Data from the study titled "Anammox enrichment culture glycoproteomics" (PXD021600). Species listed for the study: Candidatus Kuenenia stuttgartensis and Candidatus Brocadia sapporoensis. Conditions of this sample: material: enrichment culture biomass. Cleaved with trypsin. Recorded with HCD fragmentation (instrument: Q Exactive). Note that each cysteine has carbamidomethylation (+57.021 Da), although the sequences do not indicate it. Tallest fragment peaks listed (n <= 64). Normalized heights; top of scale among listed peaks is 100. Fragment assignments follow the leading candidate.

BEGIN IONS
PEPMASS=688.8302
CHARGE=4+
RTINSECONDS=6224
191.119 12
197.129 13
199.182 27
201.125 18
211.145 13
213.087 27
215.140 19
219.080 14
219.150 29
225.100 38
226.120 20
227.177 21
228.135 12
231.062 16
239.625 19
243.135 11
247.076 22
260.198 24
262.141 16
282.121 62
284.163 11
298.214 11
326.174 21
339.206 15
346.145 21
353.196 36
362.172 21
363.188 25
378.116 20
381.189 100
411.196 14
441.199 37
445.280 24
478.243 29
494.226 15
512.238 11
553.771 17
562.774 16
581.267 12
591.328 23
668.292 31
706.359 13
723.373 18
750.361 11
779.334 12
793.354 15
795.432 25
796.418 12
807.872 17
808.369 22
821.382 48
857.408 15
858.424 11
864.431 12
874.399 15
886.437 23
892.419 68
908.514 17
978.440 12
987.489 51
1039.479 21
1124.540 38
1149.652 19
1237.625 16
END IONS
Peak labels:
197.13 int(VP)
211.15 int(PL)
219.08 int(DM-CO)
225.10 b2
231.06 int(DD)
239.63 b5(2+)
247.08 int(DM)
260.20 y2
282.12 b3
326.17 int(PLD)
346.15 int(VDM)
353.20 a4
362.17 int(FVD)
378.12 int(DMM)
381.19 b4
411.20 b8(2+)
441.20 int(PLDD)
445.28 y4
478.24 b5
512.24 int(PLDDA)
553.77 y9-H2O(2+)
562.77 y9(2+)
591.33 b6
706.36 b7
723.37 y6
750.36 y12(2+)
807.87 y13(2+)
808.37 y13(2+) 13C
821.38 b8
857.41 y14(2+)
864.43 a9
886.44 y7
892.42 b9
987.49 y8
1039.48 b10
1124.54 y9
1237.63 y10
Rank 1: SHGVPLDDAFVDMMLHTYYDNALK - 99%
Mods: none; Chemical formula: C123H182N30O38S2; Precursor mass error: +8.9 ppm; Matched intensity: 68%; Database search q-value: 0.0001; Precursor neutral mass: 2751.292 Da; Stretches of unproven order: S1-H2, Y19-D20, N21-A22, L23-K24